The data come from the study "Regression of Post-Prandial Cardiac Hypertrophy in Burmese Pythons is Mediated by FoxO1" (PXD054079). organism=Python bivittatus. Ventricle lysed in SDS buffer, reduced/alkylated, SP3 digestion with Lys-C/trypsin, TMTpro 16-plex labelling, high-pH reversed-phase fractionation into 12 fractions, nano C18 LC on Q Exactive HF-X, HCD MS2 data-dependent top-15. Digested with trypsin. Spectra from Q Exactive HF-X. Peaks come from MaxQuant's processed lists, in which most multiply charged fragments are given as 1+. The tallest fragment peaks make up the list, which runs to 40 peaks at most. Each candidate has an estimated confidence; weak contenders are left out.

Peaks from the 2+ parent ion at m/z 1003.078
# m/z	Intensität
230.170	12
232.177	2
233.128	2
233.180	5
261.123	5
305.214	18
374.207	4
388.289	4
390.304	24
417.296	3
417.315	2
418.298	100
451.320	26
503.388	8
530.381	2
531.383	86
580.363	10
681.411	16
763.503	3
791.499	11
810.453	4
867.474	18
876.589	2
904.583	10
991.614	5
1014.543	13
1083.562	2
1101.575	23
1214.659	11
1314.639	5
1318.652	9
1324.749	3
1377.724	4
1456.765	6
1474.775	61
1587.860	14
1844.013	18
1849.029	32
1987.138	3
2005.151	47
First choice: [TMTpro]-IIPYLSFGETEK[TMTpro]
How sure: 99%
Formula: C82[13C]14H151N15[15N]4O26
Share of listed intensity explained: 85%
Cleavages seen: 11 of 11
Organism: Python bivittatus
Observed mass: 2004.141 Da
Residues the ladder does not order: none
Ion assignments: 233.13: int(PY-CO), 261.12: int(PY), 305.21: cleaved tag, 374.21: int(IPY), 390.30: a1, 418.30: b1, 451.32: y1, 503.39: a2, 531.38: b2, 580.36: y2, 681.41: y3, 763.50: a4, 791.50: b4, 810.45: y4, 867.47: y5, 876.59: a5, 904.58: b5, 991.61: b6, 1014.54: y6, 1083.56: y7-H2O, 1101.58: y7, 1214.66: y8, 1324.75: b9, 1377.72: y9, 1456.77: y10-H2O, 1474.78: y10, 1587.86: y11, 2005.15: parent